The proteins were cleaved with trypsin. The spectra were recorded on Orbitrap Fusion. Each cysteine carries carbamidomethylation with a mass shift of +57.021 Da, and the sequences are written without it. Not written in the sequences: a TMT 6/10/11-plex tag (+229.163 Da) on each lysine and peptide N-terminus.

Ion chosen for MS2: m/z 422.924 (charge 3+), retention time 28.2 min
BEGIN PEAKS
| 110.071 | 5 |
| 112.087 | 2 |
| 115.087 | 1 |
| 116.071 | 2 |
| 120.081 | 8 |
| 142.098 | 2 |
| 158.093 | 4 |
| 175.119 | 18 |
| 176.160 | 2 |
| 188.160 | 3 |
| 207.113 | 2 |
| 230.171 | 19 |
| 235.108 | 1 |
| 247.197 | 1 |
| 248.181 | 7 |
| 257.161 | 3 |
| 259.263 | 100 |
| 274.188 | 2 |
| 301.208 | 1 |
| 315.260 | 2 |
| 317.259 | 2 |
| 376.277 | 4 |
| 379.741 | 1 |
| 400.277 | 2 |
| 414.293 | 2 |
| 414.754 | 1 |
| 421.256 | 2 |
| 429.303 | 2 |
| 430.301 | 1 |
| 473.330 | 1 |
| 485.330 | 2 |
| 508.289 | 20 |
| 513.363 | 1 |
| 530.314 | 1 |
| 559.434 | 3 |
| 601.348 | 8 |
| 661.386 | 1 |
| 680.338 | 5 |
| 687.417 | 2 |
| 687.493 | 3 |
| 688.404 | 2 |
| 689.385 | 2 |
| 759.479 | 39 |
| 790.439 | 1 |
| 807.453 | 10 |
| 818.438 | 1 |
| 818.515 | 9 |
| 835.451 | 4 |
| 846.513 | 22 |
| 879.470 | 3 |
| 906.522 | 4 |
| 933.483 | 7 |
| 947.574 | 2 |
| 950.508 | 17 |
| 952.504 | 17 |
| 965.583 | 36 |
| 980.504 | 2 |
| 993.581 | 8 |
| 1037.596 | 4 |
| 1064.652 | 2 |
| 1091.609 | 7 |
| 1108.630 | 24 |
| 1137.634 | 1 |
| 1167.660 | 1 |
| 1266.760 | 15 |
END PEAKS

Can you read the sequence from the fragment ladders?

Converting the precursor at m/z 422.924 (3+) to neutral mass gives 1265.750 Da.

For the y series, read from the C-terminus and start from water plus a proton (19.018):
y1 175.119: +156.101 = R
y2 274.188: +99.069 = V
y3 421.256: +147.068 = F
y4 508.289: +87.033 = S
y6 680.338: +172.049 = a gap that could be D + G
Subtracting the last y ion from MH+: 586.42 = K(+229.16) with the terminal +229.16

b series, read from the N-terminus, starting from a proton (1.007):
b ion 759.479: +758.472 = a stretch that the mass alone does not identify
b ion 846.513: +87.034 = S
b ion 993.581: +147.068 = F
Remaining mass between the last b ion and MH+ - H2O: 255.17 = a gap that could be R + V

Partial sequence: K{172.049}SFVR.

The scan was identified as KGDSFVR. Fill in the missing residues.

- GD: calculated 172.048, observed 172.049
The whole peptide comes to 1265.750 Da, against 1265.750 measured.

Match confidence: 0.99
What each peak is: immonium R-NH3 at 112.087 | immonium F at 120.081 | y_1-NH3+ at 158.093 | y_1+ at 175.119 | intact tag at 230.171 | y_2-NH3+ at 257.161 | y_2+ at 274.188 | b_4-H2O++ at 414.754 | y_3+ at 421.256 | y_4+ at 508.289 | a_1+ at 559.434 | y_6+ at 680.338 | b_3+ at 759.479 | a_4+ at 818.515 | b_4+ at 846.513 | a_5+ at 965.583 | b_5+ at 993.581 | p+ at 1266.760